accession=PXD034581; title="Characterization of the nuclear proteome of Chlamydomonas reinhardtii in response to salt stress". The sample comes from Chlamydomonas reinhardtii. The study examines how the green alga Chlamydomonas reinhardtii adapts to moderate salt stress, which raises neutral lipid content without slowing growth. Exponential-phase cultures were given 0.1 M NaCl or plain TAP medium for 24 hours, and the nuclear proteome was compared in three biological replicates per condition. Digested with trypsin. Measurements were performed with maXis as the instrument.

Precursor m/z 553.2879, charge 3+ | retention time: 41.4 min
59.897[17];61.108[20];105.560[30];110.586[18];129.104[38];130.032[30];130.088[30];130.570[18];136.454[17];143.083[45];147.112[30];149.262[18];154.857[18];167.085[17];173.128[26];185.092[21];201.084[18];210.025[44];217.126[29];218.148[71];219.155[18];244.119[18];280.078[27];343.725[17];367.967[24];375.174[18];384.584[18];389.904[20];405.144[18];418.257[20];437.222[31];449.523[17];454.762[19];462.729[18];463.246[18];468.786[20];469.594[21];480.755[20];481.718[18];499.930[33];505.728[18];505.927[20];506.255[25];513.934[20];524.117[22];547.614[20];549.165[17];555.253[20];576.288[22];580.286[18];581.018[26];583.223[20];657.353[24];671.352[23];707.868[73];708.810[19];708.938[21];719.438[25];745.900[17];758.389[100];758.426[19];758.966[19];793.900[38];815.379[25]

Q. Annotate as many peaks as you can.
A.
147.112,y1 +K
218.148,y2 +A
468.786,y8^2
657.353,y11^2 +DFD
707.868,y12^2 +T
758.389,y13^2 +T
505.927,y13^3
793.900,y14^2 +A
143.083,b2 +AA
130.088,y1-NH3
576.288,b10-H2O^2
547.614,parent-NH3^3

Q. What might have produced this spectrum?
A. AATTDFDRYKATVAK
Match probability: 99%